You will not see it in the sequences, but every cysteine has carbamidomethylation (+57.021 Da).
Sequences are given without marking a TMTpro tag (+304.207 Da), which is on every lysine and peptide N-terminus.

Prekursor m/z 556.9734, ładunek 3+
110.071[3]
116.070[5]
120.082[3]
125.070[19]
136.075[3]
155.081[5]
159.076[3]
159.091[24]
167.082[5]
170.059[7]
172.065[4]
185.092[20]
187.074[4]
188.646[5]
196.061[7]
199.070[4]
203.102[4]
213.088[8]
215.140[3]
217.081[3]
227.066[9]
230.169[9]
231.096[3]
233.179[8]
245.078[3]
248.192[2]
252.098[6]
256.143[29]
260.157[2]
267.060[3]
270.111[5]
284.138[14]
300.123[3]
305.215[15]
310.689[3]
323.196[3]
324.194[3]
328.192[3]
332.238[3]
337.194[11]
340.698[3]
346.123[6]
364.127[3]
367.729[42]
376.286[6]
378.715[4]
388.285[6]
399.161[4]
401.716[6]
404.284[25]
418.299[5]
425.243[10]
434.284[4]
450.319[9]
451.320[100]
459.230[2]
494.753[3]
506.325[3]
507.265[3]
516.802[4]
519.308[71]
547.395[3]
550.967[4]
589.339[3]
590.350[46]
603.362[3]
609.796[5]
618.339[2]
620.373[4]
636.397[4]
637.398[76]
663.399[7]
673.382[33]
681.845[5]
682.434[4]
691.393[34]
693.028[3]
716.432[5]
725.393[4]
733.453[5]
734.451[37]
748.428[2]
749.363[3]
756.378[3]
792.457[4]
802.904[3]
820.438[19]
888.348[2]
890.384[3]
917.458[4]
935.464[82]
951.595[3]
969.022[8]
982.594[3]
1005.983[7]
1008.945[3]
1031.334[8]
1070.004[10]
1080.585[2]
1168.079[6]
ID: VDATEDPWK (very strong, 99%)
Precursor error: -1.9 ppm
Intensity explained: 70%
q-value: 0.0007
Cleavage: one end was not made by the enzyme
Order not fixed by the main ion series: none
Annotated peaks:
| m/z | ion |
|---|---|
| 159.091 | immonium W |
| 185.092 | internal-DP-28 |
| 203.102 | internal-TE-28 |
| 213.088 | internal-DP |
| 217.081 | internal-ED-28 |
| 227.066 | internal-ED-18 |
| 231.096 | internal-TE |
| 245.078 | internal-ED |
| 256.143 | internal-PW-28 |
| 284.138 | internal-PW |
| 305.215 | cleaved tag |
| 310.689 | y2-17^2+ |
| 346.123 | internal-TED |
| 367.729 | y3^2+ |
| 376.286 | a1 |
| 404.284 | b1 |
| 425.243 | y4^2+ |
| 451.320 | y1 |
| 519.308 | b2 |
| 550.967 | parent-18^3+ |
| 590.350 | b3 |
| 620.373 | y2-17 |
| 637.398 | y2 |
| 663.399 | a4 |
| 673.382 | b4-18 |
| 691.393 | b4 |
| 734.451 | y3 |
| 820.438 | b5 |
| 917.458 | b6-18 |
| 935.464 | b6 |

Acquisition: Origin (species): Homo sapiens. The sample: run type: fraction series; material: spinal cord tissue; extract: high-pH reversed-phase peptide fraction; fraction: 62. Digestion was done with trypsin. How were the spectra acquired? On Orbitrap Astral, using HCD.